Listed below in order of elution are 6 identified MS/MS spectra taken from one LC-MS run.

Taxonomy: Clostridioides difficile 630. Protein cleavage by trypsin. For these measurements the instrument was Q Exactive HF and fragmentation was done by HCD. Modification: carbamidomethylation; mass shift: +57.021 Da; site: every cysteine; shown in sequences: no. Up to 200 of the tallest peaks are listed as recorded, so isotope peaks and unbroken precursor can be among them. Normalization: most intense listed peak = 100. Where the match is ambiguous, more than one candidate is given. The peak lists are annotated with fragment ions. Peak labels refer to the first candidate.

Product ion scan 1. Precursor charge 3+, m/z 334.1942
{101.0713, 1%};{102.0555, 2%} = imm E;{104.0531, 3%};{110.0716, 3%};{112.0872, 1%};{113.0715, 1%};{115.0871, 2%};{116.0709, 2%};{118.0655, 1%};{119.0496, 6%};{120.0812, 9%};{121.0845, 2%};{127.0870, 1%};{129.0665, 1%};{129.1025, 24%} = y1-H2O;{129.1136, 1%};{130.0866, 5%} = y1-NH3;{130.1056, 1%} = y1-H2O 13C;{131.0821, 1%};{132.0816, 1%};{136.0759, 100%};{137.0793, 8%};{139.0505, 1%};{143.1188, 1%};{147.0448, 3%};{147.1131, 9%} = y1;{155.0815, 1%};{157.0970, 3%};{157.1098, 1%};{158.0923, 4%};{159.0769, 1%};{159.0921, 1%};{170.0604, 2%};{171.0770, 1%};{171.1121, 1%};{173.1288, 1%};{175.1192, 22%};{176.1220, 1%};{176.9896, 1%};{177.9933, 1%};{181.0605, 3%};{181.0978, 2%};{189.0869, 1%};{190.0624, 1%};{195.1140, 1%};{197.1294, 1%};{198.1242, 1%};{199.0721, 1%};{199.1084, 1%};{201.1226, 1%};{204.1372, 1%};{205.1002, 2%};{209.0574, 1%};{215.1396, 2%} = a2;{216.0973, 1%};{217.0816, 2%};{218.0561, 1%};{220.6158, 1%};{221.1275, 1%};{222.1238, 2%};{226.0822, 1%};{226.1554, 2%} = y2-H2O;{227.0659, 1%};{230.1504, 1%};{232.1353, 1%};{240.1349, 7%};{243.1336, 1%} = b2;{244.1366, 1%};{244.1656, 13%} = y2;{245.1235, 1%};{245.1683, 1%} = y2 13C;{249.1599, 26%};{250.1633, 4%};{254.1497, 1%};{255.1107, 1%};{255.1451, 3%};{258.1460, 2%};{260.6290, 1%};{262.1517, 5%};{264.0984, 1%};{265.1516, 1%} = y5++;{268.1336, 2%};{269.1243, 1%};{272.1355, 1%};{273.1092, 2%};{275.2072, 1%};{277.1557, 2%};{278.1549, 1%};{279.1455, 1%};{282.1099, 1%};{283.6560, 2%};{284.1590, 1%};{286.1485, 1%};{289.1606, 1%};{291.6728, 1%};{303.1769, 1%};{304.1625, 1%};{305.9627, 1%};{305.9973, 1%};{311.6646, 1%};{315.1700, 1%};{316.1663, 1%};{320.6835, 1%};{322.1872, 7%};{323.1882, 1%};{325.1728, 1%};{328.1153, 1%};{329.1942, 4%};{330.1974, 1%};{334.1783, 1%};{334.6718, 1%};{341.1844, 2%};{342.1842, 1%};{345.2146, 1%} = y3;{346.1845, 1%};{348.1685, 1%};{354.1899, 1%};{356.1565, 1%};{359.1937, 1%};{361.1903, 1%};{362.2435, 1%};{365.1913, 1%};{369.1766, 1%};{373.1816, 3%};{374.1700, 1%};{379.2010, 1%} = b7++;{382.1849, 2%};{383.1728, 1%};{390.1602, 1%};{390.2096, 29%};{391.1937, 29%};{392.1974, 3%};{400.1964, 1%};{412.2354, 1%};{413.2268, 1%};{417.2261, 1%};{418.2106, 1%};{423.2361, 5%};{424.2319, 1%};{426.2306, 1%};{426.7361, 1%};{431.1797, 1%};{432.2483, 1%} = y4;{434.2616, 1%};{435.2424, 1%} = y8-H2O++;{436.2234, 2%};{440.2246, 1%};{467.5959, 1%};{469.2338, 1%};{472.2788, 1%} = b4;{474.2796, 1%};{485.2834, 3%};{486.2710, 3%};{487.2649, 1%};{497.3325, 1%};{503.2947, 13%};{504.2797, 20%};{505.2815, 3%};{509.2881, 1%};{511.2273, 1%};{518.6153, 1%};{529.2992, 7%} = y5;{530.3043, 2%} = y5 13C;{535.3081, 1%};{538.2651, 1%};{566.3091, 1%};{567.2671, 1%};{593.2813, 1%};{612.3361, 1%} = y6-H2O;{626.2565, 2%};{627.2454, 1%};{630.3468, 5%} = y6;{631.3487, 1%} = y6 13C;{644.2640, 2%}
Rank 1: IEKTPSTPK [90%]
Modifications: none | Error: +0.7 ppm | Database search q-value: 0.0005 | Protein: Stage 0 sporulation protein A homolog (CD630_06680, Q189L4) | Measured neutral mass: 999.561 Da

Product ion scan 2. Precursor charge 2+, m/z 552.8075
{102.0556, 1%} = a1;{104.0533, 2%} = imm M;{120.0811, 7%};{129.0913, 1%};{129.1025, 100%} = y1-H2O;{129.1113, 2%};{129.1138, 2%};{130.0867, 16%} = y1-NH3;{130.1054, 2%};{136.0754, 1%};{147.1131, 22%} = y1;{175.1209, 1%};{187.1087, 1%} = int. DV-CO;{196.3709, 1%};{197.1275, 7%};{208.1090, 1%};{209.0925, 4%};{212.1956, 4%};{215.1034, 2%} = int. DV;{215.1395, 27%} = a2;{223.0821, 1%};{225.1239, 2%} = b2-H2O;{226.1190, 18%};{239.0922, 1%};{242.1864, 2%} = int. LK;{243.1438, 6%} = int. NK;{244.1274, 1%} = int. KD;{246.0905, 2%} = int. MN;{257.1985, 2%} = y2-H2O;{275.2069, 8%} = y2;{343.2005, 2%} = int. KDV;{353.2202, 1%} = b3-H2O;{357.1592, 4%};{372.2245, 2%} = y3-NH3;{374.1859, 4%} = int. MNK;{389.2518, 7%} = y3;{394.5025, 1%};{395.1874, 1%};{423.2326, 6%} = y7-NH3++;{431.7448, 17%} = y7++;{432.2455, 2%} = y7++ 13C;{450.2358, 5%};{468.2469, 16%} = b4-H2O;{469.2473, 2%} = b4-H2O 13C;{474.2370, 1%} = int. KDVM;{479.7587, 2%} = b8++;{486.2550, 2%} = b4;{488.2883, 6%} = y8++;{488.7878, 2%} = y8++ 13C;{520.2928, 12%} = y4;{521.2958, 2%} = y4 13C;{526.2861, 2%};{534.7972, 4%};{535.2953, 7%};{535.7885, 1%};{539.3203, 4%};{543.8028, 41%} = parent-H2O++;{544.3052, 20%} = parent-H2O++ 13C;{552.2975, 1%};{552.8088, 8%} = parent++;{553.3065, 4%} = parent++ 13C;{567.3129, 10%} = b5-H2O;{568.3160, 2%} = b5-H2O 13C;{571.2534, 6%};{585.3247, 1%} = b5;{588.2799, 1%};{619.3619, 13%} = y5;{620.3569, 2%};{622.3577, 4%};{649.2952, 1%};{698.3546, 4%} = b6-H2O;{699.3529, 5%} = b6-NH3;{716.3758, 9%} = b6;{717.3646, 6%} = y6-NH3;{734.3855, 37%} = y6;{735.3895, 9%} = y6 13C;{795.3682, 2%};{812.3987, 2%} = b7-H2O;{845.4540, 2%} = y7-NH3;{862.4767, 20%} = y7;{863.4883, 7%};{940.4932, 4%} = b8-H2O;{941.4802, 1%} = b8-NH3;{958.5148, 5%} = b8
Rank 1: ELKDVMNKK [99%]
Modifications: none | Error: -0.4 ppm | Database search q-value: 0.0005 | Protein: Aldehyde-alcohol dehydrogenase (adhE1, Q184F6) | Measured neutral mass: 1103.600 Da

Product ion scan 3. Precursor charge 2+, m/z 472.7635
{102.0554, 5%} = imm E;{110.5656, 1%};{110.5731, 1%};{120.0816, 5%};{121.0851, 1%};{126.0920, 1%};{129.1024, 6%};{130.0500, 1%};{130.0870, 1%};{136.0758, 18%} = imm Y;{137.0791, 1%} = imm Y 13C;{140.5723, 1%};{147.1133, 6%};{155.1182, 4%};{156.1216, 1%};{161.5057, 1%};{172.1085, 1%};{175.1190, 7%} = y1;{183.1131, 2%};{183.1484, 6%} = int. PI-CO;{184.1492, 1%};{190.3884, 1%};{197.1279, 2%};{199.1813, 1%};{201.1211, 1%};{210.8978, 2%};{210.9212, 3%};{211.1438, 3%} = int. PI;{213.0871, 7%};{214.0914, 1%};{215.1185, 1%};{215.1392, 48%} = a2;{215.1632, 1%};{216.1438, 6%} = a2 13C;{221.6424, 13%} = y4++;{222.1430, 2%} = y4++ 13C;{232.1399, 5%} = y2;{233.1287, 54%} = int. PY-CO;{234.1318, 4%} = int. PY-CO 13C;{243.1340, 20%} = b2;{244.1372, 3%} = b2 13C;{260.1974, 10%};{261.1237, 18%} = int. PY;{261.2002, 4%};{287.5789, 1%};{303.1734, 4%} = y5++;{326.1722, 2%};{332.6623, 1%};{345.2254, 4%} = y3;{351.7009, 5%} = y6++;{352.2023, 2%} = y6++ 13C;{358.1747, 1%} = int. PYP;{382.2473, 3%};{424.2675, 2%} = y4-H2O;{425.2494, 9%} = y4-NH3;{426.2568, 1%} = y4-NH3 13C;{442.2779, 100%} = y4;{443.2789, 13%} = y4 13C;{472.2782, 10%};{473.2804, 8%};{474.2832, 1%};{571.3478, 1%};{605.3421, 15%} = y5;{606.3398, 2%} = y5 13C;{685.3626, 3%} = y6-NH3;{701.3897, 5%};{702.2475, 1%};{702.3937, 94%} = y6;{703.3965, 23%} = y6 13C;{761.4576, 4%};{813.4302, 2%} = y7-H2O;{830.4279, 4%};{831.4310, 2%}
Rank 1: IEPYPIGR [99%]
Modifications: none | Error: -0.3 ppm | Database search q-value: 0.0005 | Protein: Uncharacterized protein (CD630_16940, Q186Q1) | Measured neutral mass: 943.512 Da

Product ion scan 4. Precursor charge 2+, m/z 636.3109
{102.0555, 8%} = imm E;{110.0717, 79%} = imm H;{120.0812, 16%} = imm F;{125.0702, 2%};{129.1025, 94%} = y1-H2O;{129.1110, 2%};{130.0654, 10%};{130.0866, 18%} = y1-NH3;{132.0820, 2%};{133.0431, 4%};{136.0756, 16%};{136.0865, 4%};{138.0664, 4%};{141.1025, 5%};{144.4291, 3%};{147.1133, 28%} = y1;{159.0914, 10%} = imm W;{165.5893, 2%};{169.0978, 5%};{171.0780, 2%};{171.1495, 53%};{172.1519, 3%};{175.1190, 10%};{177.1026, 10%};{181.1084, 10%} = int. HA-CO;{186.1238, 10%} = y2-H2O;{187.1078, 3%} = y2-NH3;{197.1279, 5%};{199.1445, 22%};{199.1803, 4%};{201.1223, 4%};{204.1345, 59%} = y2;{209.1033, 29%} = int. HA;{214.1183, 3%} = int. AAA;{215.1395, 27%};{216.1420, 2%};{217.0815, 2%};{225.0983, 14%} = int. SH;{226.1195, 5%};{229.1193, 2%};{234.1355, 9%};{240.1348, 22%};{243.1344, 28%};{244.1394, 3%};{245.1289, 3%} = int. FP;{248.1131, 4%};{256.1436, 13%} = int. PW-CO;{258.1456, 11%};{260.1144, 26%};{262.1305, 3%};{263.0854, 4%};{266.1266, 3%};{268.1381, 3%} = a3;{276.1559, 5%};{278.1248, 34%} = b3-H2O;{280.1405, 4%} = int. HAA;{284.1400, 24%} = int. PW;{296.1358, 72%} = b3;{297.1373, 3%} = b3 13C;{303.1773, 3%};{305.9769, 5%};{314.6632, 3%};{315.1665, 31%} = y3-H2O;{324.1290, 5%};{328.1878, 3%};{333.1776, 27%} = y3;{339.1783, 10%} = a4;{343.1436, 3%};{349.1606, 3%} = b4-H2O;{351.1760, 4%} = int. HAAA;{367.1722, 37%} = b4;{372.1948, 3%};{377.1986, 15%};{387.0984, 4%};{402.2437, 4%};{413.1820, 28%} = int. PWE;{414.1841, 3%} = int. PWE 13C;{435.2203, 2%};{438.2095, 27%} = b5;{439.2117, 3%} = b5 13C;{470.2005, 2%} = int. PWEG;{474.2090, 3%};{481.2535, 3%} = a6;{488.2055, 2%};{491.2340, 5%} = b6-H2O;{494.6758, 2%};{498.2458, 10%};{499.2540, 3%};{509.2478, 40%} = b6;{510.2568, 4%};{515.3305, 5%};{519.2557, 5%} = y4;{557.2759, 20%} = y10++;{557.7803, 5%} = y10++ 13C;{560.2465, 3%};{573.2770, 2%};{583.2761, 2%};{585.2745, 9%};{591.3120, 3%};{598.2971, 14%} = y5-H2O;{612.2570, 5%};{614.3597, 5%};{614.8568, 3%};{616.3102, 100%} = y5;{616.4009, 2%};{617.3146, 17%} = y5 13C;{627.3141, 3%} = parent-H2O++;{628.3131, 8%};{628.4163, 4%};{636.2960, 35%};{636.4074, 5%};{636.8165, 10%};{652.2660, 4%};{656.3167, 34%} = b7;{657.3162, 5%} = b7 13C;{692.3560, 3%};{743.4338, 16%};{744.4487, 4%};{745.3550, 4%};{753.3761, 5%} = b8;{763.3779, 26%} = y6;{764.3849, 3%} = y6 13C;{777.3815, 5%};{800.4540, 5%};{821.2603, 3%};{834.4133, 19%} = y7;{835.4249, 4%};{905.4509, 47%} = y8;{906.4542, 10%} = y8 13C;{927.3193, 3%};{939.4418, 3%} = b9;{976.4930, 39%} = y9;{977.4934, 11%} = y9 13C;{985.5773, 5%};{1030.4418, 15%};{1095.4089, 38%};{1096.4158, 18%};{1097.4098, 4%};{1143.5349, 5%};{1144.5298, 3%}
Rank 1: ASHAAAFPWEGK [99%]
Modifications: none | Error: -1.7 ppm | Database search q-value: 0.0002 | Protein: Peptidase M20 domain-containing protein 2 (CD630_07790, Q189X4) | Measured neutral mass: 1270.607 Da
Probable co-eluting peptide: VVELLEKPACDCTDEK/3 at m/z 635.97, with b2 199.1445, y2 276.1559, b3 328.1878, y5 652.2660, y7 927.3193, y9 1095.4089

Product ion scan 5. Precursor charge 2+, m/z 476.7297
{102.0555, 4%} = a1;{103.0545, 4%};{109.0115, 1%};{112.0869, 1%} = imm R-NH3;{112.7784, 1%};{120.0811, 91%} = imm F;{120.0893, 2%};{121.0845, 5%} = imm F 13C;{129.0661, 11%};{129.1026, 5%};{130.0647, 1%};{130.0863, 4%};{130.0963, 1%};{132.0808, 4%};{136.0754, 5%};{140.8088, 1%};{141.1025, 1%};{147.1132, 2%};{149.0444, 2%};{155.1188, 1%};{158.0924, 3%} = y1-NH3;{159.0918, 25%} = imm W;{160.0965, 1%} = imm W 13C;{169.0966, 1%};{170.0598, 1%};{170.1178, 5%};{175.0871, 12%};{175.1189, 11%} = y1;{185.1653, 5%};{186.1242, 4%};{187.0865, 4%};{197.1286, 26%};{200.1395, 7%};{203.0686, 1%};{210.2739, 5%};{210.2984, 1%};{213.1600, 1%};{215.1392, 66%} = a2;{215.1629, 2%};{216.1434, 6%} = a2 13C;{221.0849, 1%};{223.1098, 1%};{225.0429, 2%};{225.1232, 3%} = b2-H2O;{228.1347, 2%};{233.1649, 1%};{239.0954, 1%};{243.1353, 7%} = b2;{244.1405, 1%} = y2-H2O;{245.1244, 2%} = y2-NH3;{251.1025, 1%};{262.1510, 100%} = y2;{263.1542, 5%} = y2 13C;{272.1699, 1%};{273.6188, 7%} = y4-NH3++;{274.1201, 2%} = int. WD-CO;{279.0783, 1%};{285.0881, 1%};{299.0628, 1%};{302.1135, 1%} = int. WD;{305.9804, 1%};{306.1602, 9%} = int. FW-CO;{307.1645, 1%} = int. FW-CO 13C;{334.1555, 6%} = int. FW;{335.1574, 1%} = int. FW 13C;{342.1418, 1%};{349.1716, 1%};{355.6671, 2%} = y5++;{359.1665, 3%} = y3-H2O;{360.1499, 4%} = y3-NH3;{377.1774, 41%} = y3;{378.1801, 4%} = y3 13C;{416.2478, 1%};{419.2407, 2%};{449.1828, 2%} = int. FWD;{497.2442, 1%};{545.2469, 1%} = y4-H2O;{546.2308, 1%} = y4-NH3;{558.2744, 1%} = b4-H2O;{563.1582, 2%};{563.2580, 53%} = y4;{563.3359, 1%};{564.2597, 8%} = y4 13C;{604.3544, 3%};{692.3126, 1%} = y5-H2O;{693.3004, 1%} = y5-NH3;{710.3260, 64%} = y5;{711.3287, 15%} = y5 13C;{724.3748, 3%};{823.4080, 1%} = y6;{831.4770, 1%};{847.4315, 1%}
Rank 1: EIFWDSR [99%]
Modifications: none | Error: -0.2 ppm | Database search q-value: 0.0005 | Protein: Uridine kinase (CD630_05570, Q189A1) | Measured neutral mass: 951.445 Da

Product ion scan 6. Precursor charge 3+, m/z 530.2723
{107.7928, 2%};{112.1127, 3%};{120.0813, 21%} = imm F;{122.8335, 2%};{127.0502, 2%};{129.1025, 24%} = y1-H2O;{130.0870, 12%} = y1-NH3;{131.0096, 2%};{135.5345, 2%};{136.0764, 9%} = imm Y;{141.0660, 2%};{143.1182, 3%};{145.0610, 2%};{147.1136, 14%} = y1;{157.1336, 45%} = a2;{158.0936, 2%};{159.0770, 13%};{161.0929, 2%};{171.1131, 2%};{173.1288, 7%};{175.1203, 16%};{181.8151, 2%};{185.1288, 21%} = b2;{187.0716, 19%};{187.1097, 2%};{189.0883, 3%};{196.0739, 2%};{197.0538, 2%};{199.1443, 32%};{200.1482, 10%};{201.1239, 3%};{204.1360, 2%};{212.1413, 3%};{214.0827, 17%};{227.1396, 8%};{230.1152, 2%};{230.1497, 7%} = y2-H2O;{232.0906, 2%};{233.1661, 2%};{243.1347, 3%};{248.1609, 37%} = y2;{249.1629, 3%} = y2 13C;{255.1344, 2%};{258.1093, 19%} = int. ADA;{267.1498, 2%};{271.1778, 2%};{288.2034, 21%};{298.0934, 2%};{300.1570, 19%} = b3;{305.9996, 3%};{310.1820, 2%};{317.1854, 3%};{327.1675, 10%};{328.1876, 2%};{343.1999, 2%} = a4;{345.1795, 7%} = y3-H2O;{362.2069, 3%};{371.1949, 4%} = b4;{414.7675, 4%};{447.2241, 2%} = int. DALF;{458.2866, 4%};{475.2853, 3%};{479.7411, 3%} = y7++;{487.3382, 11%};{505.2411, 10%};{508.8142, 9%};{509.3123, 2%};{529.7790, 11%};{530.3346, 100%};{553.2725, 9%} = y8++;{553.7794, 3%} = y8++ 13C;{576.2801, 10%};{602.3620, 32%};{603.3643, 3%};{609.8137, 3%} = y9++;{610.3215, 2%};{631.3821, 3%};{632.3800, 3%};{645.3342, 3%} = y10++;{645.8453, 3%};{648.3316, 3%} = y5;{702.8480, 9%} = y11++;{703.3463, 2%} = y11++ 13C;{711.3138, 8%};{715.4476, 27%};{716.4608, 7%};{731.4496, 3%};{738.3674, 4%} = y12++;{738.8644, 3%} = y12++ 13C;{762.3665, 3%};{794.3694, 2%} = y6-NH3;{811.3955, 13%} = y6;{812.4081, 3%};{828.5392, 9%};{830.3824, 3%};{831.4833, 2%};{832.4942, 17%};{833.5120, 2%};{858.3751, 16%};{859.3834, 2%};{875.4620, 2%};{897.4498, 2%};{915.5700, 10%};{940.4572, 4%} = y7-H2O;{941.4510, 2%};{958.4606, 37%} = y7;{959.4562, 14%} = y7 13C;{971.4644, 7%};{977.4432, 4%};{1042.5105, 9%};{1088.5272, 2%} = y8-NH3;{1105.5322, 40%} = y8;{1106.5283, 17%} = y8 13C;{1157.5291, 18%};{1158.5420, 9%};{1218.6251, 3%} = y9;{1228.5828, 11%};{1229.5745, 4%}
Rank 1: LADALFFYREDTK [99%]
Modifications: none | Error: +1.1 ppm | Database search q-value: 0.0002 | Protein: Glycine--tRNA ligase beta subunit (glyS, Q182B8) | Measured neutral mass: 1587.795 Da